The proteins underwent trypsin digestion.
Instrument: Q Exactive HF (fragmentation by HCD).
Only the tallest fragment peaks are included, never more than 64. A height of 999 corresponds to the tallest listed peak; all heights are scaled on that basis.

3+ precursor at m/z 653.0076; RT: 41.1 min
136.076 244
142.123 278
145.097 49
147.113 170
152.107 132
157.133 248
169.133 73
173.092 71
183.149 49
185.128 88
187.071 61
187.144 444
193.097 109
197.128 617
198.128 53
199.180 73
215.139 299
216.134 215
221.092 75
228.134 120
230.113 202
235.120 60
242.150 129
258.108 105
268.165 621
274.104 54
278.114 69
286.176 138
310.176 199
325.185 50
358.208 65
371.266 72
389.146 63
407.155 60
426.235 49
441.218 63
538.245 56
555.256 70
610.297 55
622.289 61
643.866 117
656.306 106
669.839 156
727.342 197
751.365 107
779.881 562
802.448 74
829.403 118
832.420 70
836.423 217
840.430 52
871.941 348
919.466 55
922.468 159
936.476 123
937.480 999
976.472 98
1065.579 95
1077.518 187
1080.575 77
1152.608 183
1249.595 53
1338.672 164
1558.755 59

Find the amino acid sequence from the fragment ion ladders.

The precursor m/z of 653.0076 at charge 3+ translates to a neutral mass of 1956.001 Da.

From a start of water plus a proton (19.018), the y ions read from the C-terminal end:
y1 147.113: +128.095 = K
y2 310.176: +163.063 = Y
y3 441.218: +131.042 = M
y4 555.256: +114.038 = N
y5 656.306: +101.050 = T
y6 727.342: +71.036 = A
y7 840.430: +113.088 = L/I
y8 937.480: +97.050 = P
y9 1065.579: +128.099 = K
y10 1152.608: +87.029 = S
y 1338.672: +186.064 = perhaps W, or A + D, or E + G (order unknown)
y 1558.755: +220.083 = perhaps G + Y (order unknown)
From the last y ion to the whole peptide (MH+): 398.25 = a gap (residues unknown)

b series, read from the N-terminus, starting from a proton (1.007):
b2 215.139: +214.132 = perhaps L/I + T (order unknown)
b3 286.176: +71.037 = A

Across the two ladders, b 286.176 to the complement of y 1558.755: 113.08 = L/I

Partial sequence: <gap 214.132>AL<gap 220.083><gap 186.064>SKPLATNMYK. Leu and Ile weigh the same, so both are written L.

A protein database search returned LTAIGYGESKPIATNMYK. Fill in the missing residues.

214.132 Da is LT, whose residues add up to 214.132.
220.083 Da is GY, whose residues add up to 220.085.
186.064 Da is GE, whose residues add up to 186.064.
Whole peptide: calculated 1956.003 Da, measured 1956.001.

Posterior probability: 99%
Marked peaks: 136.076 = Imm-Y; 145.097 = int(TA-28); 147.113 = y1; 157.133 = int(AI-28); 173.092 = int(TA); 185.128 = int(AI); 187.071 = int(GE); 187.144 = a2; 193.097 = int(GY-28); 197.128 = b2-18; 215.139 = b2; 216.134 = int(SK); 221.092 = int(GY); 242.150 = int(AIG); 268.165 = b3-18; 274.104 = int(GES); 278.114 = int(GYG); 286.176 = b3; 310.176 = y2; 407.155 = int(GYGE); 441.218 = y3; 555.256 = y4; 656.306 = y5; 669.839 = y12^2+; 727.342 = y6; 751.365 = y13^2+; 779.881 = y14^2+; 836.423 = y15^2+; 840.430 = y7; 871.941 = y16^2+; 919.466 = y8-18; 922.468 = y17^2+; 937.480 = y8; 1065.579 = y9; 1152.608 = y10; 1338.672 = y12; 1558.755 = y14